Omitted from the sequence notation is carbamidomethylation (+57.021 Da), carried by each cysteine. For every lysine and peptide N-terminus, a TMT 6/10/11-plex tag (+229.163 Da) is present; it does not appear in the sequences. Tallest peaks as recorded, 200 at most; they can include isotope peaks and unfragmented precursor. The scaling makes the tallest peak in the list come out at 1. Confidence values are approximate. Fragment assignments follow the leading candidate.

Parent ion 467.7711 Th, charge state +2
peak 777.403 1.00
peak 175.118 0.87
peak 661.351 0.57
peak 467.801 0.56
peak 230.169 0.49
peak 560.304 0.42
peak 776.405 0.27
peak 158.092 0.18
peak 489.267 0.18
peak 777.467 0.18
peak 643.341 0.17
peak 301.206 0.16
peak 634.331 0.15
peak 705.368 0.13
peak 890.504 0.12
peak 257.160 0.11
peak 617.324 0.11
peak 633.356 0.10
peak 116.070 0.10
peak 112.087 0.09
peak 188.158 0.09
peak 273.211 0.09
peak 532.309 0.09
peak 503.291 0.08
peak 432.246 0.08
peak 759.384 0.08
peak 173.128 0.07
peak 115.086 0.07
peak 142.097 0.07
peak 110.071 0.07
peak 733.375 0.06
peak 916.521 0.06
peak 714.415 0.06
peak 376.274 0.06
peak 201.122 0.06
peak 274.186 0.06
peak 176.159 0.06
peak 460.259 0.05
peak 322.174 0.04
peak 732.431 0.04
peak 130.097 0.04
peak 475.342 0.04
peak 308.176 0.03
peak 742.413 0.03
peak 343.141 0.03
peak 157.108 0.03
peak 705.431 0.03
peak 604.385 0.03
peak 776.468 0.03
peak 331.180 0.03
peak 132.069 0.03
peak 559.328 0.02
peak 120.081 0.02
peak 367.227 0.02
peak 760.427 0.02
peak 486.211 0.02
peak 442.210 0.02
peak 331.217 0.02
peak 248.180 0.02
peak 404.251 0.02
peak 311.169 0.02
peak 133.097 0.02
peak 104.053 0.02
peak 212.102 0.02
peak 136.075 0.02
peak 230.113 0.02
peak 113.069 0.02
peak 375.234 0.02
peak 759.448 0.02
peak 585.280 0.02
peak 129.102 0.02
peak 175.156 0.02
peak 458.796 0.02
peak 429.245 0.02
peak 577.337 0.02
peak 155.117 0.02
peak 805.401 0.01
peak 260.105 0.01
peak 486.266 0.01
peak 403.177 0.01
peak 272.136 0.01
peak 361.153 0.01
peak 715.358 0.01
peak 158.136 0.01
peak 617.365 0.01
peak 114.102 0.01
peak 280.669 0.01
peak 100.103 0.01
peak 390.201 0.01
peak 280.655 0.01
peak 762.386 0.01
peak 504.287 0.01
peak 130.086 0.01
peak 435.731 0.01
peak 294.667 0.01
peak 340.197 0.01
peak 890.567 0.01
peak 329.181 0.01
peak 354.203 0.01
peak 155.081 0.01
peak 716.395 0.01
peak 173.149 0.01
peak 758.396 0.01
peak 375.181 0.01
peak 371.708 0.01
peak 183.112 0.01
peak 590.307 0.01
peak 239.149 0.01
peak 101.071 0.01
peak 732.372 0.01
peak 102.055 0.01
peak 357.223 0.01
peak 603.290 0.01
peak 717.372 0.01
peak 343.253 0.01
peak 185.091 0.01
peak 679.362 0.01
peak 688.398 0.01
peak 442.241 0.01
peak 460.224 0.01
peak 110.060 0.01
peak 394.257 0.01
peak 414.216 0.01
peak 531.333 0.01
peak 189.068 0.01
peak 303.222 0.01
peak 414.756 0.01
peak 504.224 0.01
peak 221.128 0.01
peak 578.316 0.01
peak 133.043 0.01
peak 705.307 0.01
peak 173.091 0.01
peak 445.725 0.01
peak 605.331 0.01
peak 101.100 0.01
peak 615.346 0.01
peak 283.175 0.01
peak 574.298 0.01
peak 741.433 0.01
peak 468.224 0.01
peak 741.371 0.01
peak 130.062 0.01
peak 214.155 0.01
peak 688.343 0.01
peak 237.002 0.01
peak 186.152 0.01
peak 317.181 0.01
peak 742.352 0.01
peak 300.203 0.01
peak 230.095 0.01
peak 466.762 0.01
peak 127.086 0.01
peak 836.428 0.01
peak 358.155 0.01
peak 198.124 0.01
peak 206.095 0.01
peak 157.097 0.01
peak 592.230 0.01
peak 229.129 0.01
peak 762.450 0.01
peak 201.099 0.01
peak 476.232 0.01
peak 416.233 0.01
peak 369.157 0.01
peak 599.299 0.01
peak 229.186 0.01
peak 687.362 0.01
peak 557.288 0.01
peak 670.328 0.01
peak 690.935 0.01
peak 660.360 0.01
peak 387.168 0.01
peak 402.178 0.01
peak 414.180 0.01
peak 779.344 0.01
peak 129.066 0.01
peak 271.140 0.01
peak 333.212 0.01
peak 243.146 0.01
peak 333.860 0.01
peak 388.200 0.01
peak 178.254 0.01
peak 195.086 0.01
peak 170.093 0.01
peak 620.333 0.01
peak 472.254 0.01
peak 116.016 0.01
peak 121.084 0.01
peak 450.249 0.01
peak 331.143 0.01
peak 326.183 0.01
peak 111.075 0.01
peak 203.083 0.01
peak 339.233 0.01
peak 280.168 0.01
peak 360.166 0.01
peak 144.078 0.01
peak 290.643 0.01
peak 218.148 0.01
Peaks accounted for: y1 (175.118) | y2 (274.186) | y3 (375.234) | y5 (503.291) | y6 (634.331) | b1 (301.206) | b2 (432.246) | b3 (489.267) | b4 (560.304) | b5 (661.351) | y1-H2O (157.108) | y1-NH3 (158.092) | y2-NH3 (257.160) | y3-H2O (357.223) | y4-NH3 (429.245) | y5-NH3 (486.266) | y5-H2O^2 (243.146) | b5-H2O (643.341) | b6-H2O (742.413) | a1 (273.211) | a2 (404.251) | a4 (532.309) | a5 (633.356) | GA-CO internal (101.071) | GA internal (129.066) | AT-H2O internal (155.081) | AT internal (173.091) | TV-CO internal (173.128) | TV-H2O internal (183.112) | MG internal (189.068) | TV internal (201.122) | GAT-H2O internal (212.102) | GAT internal (230.113) | MGA internal (260.105) | GATV internal (329.181) | MGAT internal (361.153) | M immonium (104.053) | R-NH3 immonium (112.087) | tag ion (230.169)
Match: AMGATVR
Probability: 99%
Formula: C36[13C]4H72N11[15N]O11S
Monoisotopic mass: 933.5269 Da
Precursor error: +0.8 ppm
Explained intensity: 48%
Backbone bonds with an ion: 6 of 6
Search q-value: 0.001
From protein: Large ribosomal subunit protein eL33 (NEMVEDRAFT_v1g240098, A7RR70)
Location: 99-105
Species: Nematostella vectensis
Neutral mass: 933.528 Da

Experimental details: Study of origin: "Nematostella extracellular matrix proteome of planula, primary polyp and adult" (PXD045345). The sample was obtained from Nematostella vectensis. Conditions of this sample: material: decellularized mesoglea (extracellular matrix). Proteins were cut into peptides with trypsin. The measurements were made on Q Exactive.